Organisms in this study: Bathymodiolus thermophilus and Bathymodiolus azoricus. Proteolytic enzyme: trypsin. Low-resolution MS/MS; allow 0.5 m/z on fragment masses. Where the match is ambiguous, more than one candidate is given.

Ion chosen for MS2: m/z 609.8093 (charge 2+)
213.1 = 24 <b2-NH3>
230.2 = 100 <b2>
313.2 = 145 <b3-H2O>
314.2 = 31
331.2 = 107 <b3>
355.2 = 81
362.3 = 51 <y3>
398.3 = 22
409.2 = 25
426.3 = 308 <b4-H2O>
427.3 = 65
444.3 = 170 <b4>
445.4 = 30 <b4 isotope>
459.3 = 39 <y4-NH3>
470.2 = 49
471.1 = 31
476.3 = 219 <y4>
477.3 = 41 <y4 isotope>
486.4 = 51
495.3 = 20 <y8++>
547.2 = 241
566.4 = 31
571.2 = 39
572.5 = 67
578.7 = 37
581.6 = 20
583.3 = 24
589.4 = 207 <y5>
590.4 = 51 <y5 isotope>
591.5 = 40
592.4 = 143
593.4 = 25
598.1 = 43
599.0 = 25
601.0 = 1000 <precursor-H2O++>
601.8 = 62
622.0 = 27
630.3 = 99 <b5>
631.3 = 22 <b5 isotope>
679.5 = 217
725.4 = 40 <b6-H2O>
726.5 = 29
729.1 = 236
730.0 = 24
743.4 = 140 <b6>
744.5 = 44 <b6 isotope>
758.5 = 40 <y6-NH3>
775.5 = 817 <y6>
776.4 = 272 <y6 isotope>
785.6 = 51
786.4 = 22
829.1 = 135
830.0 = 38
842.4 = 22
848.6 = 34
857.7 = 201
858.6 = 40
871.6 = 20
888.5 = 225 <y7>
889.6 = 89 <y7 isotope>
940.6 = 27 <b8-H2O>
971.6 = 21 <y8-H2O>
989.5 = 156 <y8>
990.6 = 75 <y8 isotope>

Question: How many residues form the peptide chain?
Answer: It contains 10 residues.

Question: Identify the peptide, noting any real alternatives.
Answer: NDTIWINTNK [near certain]

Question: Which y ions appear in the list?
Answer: y3, y4, y5, y6, y7 and y8.